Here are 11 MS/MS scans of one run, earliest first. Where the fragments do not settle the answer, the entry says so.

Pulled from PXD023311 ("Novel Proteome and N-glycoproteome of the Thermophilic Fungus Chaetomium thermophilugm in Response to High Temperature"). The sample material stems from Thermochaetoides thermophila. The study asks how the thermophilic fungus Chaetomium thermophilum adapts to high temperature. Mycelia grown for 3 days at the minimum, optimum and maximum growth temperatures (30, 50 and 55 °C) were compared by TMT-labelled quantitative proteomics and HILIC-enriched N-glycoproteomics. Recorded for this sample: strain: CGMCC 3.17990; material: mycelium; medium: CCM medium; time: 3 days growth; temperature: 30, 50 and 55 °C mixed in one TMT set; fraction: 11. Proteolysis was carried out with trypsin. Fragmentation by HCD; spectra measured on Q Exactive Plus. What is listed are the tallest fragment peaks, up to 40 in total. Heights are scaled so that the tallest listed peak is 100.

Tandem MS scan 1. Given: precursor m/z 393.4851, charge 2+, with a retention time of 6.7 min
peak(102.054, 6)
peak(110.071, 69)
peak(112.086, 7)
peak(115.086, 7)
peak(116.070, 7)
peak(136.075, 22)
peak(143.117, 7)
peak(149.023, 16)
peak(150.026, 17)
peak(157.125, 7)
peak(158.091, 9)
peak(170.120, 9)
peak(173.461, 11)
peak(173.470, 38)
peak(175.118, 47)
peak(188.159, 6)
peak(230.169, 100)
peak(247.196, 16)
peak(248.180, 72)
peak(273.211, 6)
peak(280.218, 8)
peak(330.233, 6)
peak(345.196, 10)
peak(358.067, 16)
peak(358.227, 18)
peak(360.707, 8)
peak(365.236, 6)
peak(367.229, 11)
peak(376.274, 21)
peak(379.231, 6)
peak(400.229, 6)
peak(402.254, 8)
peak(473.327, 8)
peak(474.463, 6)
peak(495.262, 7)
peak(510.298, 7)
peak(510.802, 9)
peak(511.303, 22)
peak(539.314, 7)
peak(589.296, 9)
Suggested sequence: unassigned

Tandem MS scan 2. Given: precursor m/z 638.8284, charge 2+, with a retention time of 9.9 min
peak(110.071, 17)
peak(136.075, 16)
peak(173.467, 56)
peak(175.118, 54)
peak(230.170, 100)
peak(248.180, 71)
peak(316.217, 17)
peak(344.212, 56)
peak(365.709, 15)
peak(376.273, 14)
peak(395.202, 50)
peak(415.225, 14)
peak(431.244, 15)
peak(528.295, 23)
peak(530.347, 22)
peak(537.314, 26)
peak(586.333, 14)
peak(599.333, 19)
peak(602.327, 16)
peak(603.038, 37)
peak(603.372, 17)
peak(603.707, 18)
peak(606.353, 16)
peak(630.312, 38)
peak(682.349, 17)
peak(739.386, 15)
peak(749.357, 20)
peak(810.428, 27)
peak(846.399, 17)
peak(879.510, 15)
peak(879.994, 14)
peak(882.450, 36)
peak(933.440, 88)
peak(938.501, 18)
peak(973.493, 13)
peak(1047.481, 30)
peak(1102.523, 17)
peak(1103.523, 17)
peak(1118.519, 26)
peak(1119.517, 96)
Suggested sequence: [+229.1629]-NPSPNAYER
P(correct): 75%
Lower-ranked matches: something else [25%]
Fragment assignments:
peak(110.071, 17) [?]
peak(136.075, 16) [Imm-Y]
peak(173.467, 56) [?]
peak(175.118, 54) [y1]
peak(230.170, 100) [cleaved tag]
peak(248.180, 71) [?]
peak(316.217, 17) [a1]
peak(344.212, 56) [b1]
peak(365.709, 15) [?]
peak(376.273, 14) [?]
peak(395.202, 50) [?]
peak(415.225, 14) [?]
peak(431.244, 15) [?]
peak(528.295, 23) [b3]
peak(530.347, 22) [?]
peak(537.314, 26) [?]
peak(586.333, 14) [?]
peak(599.333, 19) [?]
peak(602.327, 16) [?]
peak(603.038, 37) [?]
peak(603.372, 17) [?]
peak(603.707, 18) [?]
peak(606.353, 16) [?]
peak(630.312, 38) [prec-NH3 2+]
peak(682.349, 17) [?]
peak(739.386, 15) [b5]
peak(749.357, 20) [y6]
peak(810.428, 27) [b6]
peak(846.399, 17) [?]
peak(879.510, 15) [?]
peak(879.994, 14) [?]
peak(882.450, 36) [?]
peak(933.440, 88) [y8]
peak(938.501, 18) [?]
peak(973.493, 13) [b7]
peak(1047.481, 30) [?]
peak(1102.523, 17) [b8]
peak(1103.523, 17) [b8 iso1]
peak(1118.519, 26) [?]
peak(1119.517, 96) [?]

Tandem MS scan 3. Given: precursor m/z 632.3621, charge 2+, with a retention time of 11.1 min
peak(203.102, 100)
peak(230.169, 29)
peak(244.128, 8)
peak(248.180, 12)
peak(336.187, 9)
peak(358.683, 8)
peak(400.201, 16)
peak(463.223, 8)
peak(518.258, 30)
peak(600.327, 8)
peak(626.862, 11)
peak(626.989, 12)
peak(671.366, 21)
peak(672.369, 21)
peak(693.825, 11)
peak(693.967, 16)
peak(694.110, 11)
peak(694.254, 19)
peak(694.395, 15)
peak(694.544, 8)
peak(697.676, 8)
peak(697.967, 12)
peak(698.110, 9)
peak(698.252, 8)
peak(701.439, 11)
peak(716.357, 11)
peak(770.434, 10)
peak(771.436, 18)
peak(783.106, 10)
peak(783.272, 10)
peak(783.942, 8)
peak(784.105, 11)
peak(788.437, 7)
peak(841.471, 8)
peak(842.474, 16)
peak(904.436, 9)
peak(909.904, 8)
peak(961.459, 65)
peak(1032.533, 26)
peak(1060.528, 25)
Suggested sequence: no reliable match

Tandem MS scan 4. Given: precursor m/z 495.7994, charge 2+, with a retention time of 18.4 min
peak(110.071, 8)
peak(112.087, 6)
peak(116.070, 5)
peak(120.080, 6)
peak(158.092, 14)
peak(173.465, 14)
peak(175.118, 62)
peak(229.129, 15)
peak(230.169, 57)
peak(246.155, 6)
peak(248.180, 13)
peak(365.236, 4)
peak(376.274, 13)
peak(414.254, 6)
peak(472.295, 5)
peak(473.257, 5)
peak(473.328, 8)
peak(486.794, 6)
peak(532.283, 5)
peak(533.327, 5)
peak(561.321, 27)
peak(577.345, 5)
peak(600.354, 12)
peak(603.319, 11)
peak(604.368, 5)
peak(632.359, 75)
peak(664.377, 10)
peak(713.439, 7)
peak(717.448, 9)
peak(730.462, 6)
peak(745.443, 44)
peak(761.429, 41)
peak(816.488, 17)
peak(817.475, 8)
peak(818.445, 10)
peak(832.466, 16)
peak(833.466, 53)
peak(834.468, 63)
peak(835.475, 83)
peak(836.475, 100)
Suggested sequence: [+229.1629]-PSFAIAR
P(correct): 85%
Lower-ranked matches: something else [15%]
Modifications: a TMT 6/10/11-plex tag on the N-terminus
Monoisotopic mass: 989.5861 Da
Precursor mass error: -1.9 ppm
Cleavages seen: 6 of 6
Fragment assignments:
peak(110.071, 8) [?]
peak(112.087, 6) [Imm-R-NH3]
peak(116.070, 5) [?]
peak(120.080, 6) [Imm-F]
peak(158.092, 14) [y1-NH3]
peak(173.465, 14) [?]
peak(175.118, 62) [y1]
peak(229.129, 15) [y2-NH3]
peak(230.169, 57) [cleaved tag]
peak(246.155, 6) [y2]
peak(248.180, 13) [?]
peak(365.236, 4) [?]
peak(376.274, 13) [?]
peak(414.254, 6) [b2]
peak(472.295, 5) [?]
peak(473.257, 5) [?]
peak(473.328, 8) [?]
peak(486.794, 6) [prec-H2O 2+]
peak(532.283, 5) [?]
peak(533.327, 5) [a3]
peak(561.321, 27) [b3]
peak(577.345, 5) [y5]
peak(600.354, 12) [?]
peak(603.319, 11) [?]
peak(604.368, 5) [a4]
peak(632.359, 75) [b4]
peak(664.377, 10) [y6]
peak(713.439, 7) [?]
peak(717.448, 9) [a5]
peak(730.462, 6) [?]
peak(745.443, 44) [b5]
peak(761.429, 41) [?]
peak(816.488, 17) [b6]
peak(817.475, 8) [?]
peak(818.445, 10) [?]
peak(832.466, 16) [?]
peak(833.466, 53) [?]
peak(834.468, 63) [?]
peak(835.475, 83) [?]
peak(836.475, 100) [?]

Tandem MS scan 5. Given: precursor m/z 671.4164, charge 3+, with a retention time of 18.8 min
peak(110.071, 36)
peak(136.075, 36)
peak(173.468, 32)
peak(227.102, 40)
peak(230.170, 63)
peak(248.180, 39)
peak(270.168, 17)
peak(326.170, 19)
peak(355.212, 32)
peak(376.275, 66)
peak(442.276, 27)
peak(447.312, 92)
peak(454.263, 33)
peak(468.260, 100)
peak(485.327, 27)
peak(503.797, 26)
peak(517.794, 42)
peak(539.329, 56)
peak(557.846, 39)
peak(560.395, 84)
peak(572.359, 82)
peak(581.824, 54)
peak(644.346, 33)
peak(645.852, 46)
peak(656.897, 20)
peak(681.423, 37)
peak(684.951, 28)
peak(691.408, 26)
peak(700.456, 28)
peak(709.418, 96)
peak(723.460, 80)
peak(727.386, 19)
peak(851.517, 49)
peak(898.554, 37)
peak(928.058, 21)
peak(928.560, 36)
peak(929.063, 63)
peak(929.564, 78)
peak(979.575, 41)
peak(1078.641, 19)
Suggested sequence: [+229.1629]-GLEDIK[+229.1629]PTPVQK[+229.1629]
P(correct): 60%
Lower-ranked matches: something else [40%]
Fragment assignments:
peak(110.071, 36) [?]
peak(136.075, 36) [?]
peak(173.468, 32) [?]
peak(227.102, 40) [?]
peak(230.170, 63) [cleaved tag]
peak(248.180, 39) [?]
peak(270.168, 17) [?]
peak(326.170, 19) [?]
peak(355.212, 32) [?]
peak(376.275, 66) [y1]
peak(442.276, 27) [?]
peak(447.312, 92) [?]
peak(454.263, 33) [?]
peak(468.260, 100) [?]
peak(485.327, 27) [?]
peak(503.797, 26) [?]
peak(517.794, 42) [?]
peak(539.329, 56) [?]
peak(557.846, 39) [b6 2+]
peak(560.395, 84) [?]
peak(572.359, 82) [?]
peak(581.824, 54) [?]
peak(644.346, 33) [b4]
peak(645.852, 46) [?]
peak(656.897, 20) [b8 2+]
peak(681.423, 37) [?]
peak(684.951, 28) [y8 2+]
peak(691.408, 26) [?]
peak(700.456, 28) [y4]
peak(709.418, 96) [?]
peak(723.460, 80) [?]
peak(727.386, 19) [?]
peak(851.517, 49) [?]
peak(898.554, 37) [y6]
peak(928.058, 21) [?]
peak(928.560, 36) [?]
peak(929.063, 63) [?]
peak(929.564, 78) [?]
peak(979.575, 41) [?]
peak(1078.641, 19) [?]

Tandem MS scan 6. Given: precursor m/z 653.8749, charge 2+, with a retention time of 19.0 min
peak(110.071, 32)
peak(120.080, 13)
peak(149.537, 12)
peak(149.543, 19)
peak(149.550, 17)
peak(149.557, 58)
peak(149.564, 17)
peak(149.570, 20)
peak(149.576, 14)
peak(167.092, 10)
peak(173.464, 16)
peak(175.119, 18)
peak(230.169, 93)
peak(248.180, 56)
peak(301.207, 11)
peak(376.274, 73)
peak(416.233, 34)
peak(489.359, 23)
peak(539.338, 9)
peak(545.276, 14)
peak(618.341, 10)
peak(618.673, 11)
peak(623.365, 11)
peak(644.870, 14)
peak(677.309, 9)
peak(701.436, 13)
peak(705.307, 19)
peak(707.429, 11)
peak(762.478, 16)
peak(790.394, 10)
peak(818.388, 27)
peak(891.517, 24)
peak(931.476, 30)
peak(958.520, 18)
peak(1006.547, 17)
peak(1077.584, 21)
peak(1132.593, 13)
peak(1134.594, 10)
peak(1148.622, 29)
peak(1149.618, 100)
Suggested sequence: [+229.1629]-EGEIC[+57.0215]IK[+229.1629]
P(correct): 25%
Lower-ranked matches: something else [75%]
Fragment assignments:
peak(110.071, 32) [?]
peak(120.080, 13) [?]
peak(149.537, 12) [?]
peak(149.543, 19) [?]
peak(149.550, 17) [?]
peak(149.557, 58) [?]
peak(149.564, 17) [?]
peak(149.570, 20) [?]
peak(149.576, 14) [?]
peak(167.092, 10) [?]
peak(173.464, 16) [?]
peak(175.119, 18) [?]
peak(230.169, 93) [cleaved tag]
peak(248.180, 56) [?]
peak(301.207, 11) [?]
peak(376.274, 73) [y1]
peak(416.233, 34) [b2]
peak(489.359, 23) [y2]
peak(539.338, 9) [?]
peak(545.276, 14) [b3]
peak(618.341, 10) [?]
peak(618.673, 11) [?]
peak(623.365, 11) [?]
peak(644.870, 14) [prec-H2O 2+]
peak(677.309, 9) [?]
peak(701.436, 13) [?]
peak(705.307, 19) [?]
peak(707.429, 11) [?]
peak(762.478, 16) [y4]
peak(790.394, 10) [a5]
peak(818.388, 27) [b5]
peak(891.517, 24) [y5]
peak(931.476, 30) [b6]
peak(958.520, 18) [?]
peak(1006.547, 17) [?]
peak(1077.584, 21) [?]
peak(1132.593, 13) [?]
peak(1134.594, 10) [?]
peak(1148.622, 29) [?]
peak(1149.618, 100) [?]

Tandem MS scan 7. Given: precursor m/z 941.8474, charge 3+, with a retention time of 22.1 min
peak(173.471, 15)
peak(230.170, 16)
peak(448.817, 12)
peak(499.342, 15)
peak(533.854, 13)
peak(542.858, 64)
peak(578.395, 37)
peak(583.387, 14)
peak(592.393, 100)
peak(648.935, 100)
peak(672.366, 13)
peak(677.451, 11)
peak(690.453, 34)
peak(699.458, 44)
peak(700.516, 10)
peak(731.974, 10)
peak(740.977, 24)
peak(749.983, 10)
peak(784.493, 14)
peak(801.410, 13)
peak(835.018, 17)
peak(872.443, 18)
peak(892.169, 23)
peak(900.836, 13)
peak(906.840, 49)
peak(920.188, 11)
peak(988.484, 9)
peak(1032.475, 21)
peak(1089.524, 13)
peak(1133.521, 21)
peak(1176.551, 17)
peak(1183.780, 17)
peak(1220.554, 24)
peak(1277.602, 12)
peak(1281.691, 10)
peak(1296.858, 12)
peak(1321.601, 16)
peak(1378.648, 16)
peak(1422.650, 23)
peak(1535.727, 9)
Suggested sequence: none found

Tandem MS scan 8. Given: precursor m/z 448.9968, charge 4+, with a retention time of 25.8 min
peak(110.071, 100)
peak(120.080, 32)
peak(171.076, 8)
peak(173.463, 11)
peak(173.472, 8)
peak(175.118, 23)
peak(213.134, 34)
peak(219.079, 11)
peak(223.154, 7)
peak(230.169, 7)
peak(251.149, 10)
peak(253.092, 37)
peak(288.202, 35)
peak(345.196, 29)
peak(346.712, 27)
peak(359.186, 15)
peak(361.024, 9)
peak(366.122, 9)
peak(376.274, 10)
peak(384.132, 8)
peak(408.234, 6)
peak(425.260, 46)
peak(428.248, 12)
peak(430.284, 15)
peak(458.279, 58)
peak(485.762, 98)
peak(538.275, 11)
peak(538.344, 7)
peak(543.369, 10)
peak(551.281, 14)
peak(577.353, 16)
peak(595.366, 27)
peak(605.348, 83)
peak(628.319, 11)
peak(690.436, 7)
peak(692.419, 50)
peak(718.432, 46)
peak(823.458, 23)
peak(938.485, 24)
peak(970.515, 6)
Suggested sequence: no peptide assigned

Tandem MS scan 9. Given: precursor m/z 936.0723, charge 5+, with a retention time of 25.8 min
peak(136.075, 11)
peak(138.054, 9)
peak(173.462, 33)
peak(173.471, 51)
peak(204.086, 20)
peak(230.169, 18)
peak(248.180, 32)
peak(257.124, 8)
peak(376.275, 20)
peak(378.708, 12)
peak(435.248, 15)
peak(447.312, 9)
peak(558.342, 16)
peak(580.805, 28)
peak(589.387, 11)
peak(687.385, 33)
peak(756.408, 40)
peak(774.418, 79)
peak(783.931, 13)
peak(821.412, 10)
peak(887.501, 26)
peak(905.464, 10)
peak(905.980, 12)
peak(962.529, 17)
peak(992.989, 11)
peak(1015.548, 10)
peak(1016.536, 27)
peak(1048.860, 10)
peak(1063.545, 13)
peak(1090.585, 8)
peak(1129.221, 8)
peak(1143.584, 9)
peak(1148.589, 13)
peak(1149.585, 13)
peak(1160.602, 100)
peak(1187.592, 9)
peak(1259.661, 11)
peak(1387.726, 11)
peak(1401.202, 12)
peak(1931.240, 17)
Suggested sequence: unassigned

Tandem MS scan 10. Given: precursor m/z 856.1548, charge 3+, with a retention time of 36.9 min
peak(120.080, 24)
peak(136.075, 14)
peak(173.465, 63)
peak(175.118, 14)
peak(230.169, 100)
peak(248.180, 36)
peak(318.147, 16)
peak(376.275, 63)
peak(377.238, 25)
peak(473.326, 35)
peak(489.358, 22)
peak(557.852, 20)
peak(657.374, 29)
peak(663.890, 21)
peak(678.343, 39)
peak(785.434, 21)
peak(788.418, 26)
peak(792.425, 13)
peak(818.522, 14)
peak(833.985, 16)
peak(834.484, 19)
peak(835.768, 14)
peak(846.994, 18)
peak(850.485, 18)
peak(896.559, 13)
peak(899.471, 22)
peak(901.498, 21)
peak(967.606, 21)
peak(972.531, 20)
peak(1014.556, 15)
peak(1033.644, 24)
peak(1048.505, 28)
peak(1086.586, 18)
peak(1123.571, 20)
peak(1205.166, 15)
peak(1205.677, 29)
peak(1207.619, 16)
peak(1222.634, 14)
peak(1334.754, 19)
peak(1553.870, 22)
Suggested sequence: no peptide assigned

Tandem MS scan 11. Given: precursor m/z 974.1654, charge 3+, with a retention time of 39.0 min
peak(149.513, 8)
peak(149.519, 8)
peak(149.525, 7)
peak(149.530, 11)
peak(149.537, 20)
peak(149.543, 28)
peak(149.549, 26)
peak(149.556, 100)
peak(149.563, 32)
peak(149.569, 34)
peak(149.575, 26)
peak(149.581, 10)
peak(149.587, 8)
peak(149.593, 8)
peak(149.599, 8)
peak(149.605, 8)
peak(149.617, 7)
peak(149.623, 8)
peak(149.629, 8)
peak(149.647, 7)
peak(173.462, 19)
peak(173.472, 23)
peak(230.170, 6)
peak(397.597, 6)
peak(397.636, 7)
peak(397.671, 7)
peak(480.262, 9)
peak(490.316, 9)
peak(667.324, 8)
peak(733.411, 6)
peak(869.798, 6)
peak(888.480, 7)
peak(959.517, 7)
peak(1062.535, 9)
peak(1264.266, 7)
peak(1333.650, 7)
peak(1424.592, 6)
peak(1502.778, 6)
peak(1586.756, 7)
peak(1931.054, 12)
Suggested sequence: unknown